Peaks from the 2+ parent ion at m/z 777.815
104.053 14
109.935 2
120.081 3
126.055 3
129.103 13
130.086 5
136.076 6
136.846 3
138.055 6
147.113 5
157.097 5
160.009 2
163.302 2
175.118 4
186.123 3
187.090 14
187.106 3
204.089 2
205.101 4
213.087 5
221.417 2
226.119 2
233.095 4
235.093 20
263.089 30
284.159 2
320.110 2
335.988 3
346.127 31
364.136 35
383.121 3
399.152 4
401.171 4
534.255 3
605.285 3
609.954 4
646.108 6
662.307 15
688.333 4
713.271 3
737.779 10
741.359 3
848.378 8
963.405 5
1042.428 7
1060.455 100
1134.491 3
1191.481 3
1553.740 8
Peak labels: 147.113 (y1 +K), 534.255 (y5), 605.285 (y6 +A), 662.307 (y7 +G), 848.378 (y9 +AD), 963.405 (y10 +D), 1060.455 (y11 +P), 1191.481 (y12 +M), 263.089 (b2 +MM), 364.136 (b3 +T), 129.103 (y1-H2O), 130.086 (y1-NH3), 1042.428 (y11-H2O), 346.127 (b3-H2O), 235.093 (a2), 205.101 (int(MT-CO)), 213.087 (int(PD)), 233.095 (int(MT)), 399.152 (int(PDAD)), 104.053 (imm(M))
Rank 1: MMTMPDADGAADSNK
Match confidence: 99%
Explained intensity: 73%
Cleavages seen: 9 of 14
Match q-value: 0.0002
Neutral mass: 1553.615 Da
Residues the ladder does not order: A7-D8, A11-N14

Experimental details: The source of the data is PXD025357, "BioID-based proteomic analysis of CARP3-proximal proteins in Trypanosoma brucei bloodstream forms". The sample derives from Trypanosoma brucei. Conditions of this sample: material: cells; time: bloodstream form. The proteins had been digested by trypsin. The spectra were recorded on Q Exactive. Fragment m/z values are singly charged equivalents where a charge could be assigned, and as recorded otherwise.